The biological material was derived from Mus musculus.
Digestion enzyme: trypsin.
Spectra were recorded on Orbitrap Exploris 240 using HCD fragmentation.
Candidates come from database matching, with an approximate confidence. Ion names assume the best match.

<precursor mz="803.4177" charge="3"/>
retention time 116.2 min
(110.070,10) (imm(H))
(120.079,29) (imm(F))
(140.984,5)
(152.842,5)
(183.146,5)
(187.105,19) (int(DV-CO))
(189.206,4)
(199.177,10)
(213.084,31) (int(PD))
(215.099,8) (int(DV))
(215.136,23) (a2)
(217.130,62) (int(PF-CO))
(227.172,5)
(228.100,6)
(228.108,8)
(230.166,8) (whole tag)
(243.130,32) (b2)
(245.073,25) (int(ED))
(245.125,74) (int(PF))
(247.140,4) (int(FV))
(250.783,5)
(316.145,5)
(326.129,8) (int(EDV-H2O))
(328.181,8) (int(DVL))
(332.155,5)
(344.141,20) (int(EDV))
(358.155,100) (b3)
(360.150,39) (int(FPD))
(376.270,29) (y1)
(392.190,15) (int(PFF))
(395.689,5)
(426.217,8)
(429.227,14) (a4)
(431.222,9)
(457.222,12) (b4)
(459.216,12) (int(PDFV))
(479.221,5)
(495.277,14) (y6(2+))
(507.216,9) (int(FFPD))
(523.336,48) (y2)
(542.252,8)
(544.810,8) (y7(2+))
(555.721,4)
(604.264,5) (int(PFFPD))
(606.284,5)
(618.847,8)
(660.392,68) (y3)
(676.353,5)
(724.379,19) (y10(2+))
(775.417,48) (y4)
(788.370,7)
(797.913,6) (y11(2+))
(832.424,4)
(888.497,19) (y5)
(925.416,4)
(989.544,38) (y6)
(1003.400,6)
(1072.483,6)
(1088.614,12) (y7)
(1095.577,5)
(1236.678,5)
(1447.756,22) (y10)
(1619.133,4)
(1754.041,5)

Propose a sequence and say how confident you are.
- IEDVLPFFPDFVTIDHFK(+229.16) 99%

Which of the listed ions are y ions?
y1, y2, y3, y4, y5, y6, y7, y10 and y11.

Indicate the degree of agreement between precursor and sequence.
The m/z calculates to 803.4295, so the error is -14.7 ppm.

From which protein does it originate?
Vacuolar protein sorting-associated protein 18 homolog (Vps18, Q8R307), residues 785 to 802.

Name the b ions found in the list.
b2, b3 and b4.